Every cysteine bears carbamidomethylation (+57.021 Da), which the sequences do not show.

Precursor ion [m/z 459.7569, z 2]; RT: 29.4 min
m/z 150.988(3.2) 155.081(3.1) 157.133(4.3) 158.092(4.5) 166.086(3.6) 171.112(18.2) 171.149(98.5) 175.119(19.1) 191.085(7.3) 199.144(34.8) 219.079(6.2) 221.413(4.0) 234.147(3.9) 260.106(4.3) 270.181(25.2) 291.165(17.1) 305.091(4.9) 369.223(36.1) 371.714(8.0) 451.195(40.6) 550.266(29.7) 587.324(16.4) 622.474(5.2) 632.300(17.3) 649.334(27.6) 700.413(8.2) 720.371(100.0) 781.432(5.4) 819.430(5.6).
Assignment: VVAVVCGSK, confident
Modified residues: only the fixed ones
Chemical formula: C39H71N11O12S
Calculated mass: 917.5004 Da
Matched intensity: 72%
Bond coverage: 6 of 8
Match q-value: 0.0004
Protein: Spermidine synthase (THAPSDRAFT_21371, B8BUZ5)
Order taken from the database: S8-K9
Fragment ions:
| m/z | ion |
|---|---|
| 720.37 | y7 |
| 171.15 | a2 |
| 451.20 | y4 |
| 199.14 | b2 |
| 550.27 | y5 |
| 649.33 | y6 |
| 270.18 | b3 |
| 171.11 | internal VA |
| 291.17 | y3 |
| 305.09 | internal CGS |
| 260.11 | internal VC |
| 234.15 | y2 |

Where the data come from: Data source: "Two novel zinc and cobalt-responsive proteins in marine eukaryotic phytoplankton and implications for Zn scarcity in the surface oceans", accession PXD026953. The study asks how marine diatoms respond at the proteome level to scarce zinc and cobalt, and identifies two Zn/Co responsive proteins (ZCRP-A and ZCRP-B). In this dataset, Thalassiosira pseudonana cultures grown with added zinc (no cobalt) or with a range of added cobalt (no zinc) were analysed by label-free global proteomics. Cleaved with trypsin. Data acquired on Q Exactive.